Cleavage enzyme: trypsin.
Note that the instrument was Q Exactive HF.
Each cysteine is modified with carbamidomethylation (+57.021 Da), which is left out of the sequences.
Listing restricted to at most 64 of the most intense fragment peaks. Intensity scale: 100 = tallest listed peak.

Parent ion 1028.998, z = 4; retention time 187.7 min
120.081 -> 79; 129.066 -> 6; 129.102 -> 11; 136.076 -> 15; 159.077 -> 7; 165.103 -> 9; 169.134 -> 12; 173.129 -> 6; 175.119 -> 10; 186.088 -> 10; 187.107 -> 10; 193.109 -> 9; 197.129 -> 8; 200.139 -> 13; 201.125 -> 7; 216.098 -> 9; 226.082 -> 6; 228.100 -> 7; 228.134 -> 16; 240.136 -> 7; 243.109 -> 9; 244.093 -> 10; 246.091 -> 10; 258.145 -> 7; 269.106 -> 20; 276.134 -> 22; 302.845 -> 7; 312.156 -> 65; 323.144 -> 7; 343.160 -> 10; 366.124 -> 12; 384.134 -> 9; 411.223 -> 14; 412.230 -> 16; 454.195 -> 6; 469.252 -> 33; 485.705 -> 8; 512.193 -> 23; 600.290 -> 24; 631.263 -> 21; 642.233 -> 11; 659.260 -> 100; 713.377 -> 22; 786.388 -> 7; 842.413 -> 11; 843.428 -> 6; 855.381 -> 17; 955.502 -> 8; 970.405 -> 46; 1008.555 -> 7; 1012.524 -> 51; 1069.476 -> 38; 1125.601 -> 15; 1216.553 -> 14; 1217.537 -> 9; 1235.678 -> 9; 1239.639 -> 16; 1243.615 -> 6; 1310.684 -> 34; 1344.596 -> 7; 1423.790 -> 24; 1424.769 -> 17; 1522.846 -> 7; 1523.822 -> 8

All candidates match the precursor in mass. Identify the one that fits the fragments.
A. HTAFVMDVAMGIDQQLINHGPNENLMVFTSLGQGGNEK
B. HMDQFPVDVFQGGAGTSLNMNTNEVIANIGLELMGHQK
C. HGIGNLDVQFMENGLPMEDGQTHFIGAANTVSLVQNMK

B, peptide HMDQFPVDVFQGGAGTSLNMNTNEVIANIGLELMGHQK. Looking at matched b and y ions, we get 0 for A, 22 for B and 0 for C.

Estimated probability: 0.99
Labelled peaks: immonium F (120.081); int. GA (129.066); y1-18 (129.102); int. GT (159.077); int. PV-28 (169.134); int. SL-28 (173.129); int. QG (186.088); int. PV (197.129); int. LN-28 (200.139); int. SL (201.125); int. NT (216.098); int. LN (228.134); int. QGG (243.109); int. DQ (244.093); int. NM (246.091); y2-17 (258.145); b2 (269.106); int. QF (276.134); int. PVD (312.156); int. GHQ (323.144); int. NEV (343.160); b3-18 (366.124); b3 (384.134); int. PVDV (411.223); y3 (412.230); y4 (469.252); b8^2 (485.705); b4 (512.193); y5 (600.290); a5 (631.263); b5-17 (642.233); b5 (659.260); y6 (713.377); y7 (842.413); b7 (855.381); y8 (955.502); b8 (970.405); y9 (1012.524); b9 (1069.476); y10 (1125.601); b10 (1216.553); y11 (1239.639); y12 (1310.684); b11 (1344.596); y13 (1423.790); y14 (1522.846)